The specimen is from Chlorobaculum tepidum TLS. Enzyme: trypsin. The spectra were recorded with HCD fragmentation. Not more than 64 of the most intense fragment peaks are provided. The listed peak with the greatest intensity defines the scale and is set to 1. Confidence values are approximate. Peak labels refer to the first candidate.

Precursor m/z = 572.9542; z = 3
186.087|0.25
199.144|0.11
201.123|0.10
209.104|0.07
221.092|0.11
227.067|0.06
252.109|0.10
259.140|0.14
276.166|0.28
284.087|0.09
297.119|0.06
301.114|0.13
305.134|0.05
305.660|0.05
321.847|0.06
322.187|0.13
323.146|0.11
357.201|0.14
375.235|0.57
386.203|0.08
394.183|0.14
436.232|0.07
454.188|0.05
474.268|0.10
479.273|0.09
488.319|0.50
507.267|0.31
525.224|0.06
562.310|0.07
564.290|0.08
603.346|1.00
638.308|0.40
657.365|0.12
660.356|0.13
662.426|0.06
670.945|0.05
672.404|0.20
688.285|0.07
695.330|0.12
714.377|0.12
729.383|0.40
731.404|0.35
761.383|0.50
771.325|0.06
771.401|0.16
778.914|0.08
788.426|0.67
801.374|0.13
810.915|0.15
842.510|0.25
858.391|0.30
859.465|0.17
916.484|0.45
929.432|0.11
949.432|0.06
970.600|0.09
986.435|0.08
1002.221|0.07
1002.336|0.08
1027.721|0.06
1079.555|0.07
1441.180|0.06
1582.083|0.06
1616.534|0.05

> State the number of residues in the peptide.
Residue count: 16.

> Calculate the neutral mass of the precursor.
The neutral mass is 1715.841 Da, from (m/z − 1.00728) × 3.

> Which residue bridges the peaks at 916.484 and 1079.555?
Observed 163.071, residue mass 163.063, matched to tyrosine (Y).

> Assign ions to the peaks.
276.166 y2+ | 375.235 y3+ | 488.319 y4+ | 603.346 y5+ | 731.404 y6+ | 788.426 y7+ | 859.465 y8+ | 916.484 y9+ | 1079.555 y10+ | 322.187 b3+ | 436.232 b4+ | 507.267 b5+ | 638.308 b6+ | 801.374 b7+ | 858.391 b8+ | 929.432 b9+ | 259.140 y2-NH3+ | 714.377 y6-NH3+ | 357.201 y6-H2O++ | 771.401 y7-NH3+ | 386.203 y7-NH3++ | 479.273 a5+ | 186.087 internal-NA | 201.123 internal-VT | 209.104 internal-AH | 221.092 internal-YG | 252.109 internal-HN | 301.114 internal-GQD | 323.146 internal-AHN | 394.183 internal-AHNA | 454.188 internal-HNAM

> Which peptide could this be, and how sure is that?
IAHNAMYGAGQDIVTR (prob. 99%)

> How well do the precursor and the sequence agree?
The calculated m/z comes out at 572.9544, for an error of -0.3 ppm.

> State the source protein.
Phosphoglucomutase/phosphomannomutase family protein (CT0279, Q8KFP3), residues 178 to 193.

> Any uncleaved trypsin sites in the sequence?
Zero missed sites.

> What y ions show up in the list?
y2, y3, y4, y5, y6, y7, y8, y9 and y10.